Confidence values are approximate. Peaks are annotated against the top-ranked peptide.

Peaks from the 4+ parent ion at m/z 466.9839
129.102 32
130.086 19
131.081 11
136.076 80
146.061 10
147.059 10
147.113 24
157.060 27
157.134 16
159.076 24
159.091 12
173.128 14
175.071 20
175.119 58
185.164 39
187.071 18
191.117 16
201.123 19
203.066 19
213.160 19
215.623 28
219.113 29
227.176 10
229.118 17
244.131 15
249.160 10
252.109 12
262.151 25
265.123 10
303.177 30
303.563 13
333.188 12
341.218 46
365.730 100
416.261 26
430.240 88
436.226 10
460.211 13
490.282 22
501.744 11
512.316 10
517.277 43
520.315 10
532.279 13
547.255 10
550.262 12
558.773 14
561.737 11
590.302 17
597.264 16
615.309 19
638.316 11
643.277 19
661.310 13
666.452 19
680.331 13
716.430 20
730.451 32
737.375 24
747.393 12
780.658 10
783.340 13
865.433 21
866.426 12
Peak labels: 175.119: y1 +R | 303.177: y2 +Q | 416.261: y3 +I | 590.302: y4 +C[Propionamide] | 737.375: y5 +F | 865.433: y6 +Q | 501.744: y7²⁺ +H | 558.773: y8²⁺ +N | 615.309: y9²⁺ +L | 244.131: b2 +KD | 638.316: b11²⁺ | 550.262: y8-NH3²⁺ | 460.211: b4-H2O | 547.255: b5-H2O
Hits:
1. KDFSSALNHQFC[Propionamide]IQR (confidence 0.99)
Modifications: propionamide on C12; Molecular formula: C81H125N25O24S; Calculated monoisotopic mass: 1863.9050 Da; Mass error: +0.8 ppm; Share of listed intensity explained: 20%; Bonds covered: 10 of 14; Protein match: N-acetylneuraminate lyase (NPL, Q29RY9); Position in protein: 237-251; Order not shown by the fragments: K1-D2, F3-A6

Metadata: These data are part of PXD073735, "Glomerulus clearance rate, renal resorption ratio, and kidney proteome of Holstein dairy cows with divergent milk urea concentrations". Sample species: Bos taurus. Digest: trypsin. MS used: Q Exactive HF.